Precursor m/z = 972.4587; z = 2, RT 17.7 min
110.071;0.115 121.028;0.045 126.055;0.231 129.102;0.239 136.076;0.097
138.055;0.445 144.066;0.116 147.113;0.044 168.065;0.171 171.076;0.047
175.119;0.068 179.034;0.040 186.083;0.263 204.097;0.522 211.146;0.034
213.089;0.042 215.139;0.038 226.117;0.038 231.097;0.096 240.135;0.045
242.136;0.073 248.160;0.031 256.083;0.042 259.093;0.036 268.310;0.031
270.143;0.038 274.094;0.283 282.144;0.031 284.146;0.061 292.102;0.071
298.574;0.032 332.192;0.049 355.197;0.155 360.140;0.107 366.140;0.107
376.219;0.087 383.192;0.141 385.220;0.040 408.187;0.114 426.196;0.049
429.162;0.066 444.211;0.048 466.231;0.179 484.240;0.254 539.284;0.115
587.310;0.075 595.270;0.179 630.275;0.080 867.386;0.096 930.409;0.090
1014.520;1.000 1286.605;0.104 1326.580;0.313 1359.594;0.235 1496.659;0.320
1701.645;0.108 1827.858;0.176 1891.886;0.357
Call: (-17.03)-QTGITEESTPGSSVTTHTK [0.90]
Elemental formula: C80H130N22O34; Theoretical neutral mass: 1942.9120 Da; Matched intensity: 33%; Bond coverage: 8 of 18; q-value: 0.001; From protein: Fibrinogen alpha chain (EOD39_15605, A0A444UCK2); Neutral mass: 1942.903 Da
Annotation:
147.113  y1
248.160  y2
385.220  y3
587.310  y5
1014.520  y10
213.089  b2
383.192  b4
484.240  b5
930.409  b9
129.102  y1-H2O
466.231  b5-H2O
595.270  b6-H2O
355.197  a4
360.140  int(TEE)
110.071  H immonium

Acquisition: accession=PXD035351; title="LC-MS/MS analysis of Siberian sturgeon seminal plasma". Source species: Acipenser baerii. enzyme=trypsin. Acquisition was done on Orbitrap Exploris 480.